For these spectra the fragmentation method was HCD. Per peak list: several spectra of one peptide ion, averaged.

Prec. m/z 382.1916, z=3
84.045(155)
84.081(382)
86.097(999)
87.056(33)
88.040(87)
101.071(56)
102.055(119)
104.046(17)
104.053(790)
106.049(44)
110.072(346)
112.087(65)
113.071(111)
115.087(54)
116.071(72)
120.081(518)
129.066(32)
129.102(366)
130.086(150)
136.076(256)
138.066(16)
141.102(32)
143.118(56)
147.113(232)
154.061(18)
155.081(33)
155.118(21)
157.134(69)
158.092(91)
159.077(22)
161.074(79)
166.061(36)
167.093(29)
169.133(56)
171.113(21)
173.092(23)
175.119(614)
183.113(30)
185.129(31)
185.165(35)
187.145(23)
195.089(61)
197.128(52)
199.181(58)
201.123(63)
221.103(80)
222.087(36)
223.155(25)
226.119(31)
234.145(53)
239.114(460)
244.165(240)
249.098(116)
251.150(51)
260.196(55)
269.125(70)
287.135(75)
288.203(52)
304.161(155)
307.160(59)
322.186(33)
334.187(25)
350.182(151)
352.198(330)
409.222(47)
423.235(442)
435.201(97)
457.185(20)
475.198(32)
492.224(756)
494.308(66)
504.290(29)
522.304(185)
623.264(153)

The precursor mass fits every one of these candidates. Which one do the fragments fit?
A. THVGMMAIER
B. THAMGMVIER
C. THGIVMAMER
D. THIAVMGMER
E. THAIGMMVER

Answer: D, THIAVMGMER.

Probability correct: 99%
Fragment matches:
Imm-E-H2O 84.05
Imm-L/I 86.10
Imm-E 102.06
Imm-M 104.05
Imm-H 110.07
Imm-R-NH3 112.09
internal AV-CO 143.12
internal IA-CO 157.13
y(1)-NH3 158.09
internal AV 171.11
y(1) 175.12
internal IA 185.13
b(2)-H2O 221.10
internal HI-CO 223.16
b(2) 239.11
internal HI 251.15
y(2)-NH3 287.14
y(2) 304.16
internal HIA 322.19
b(3)-H2O 334.19
b(3) 352.20
b(4) 423.24
y(3) 435.20
y(4)-NH3 475.20
y(4) 492.22
a(5) 494.31
b(5)-H2O 504.29
b(5) 522.30
y(5) 623.26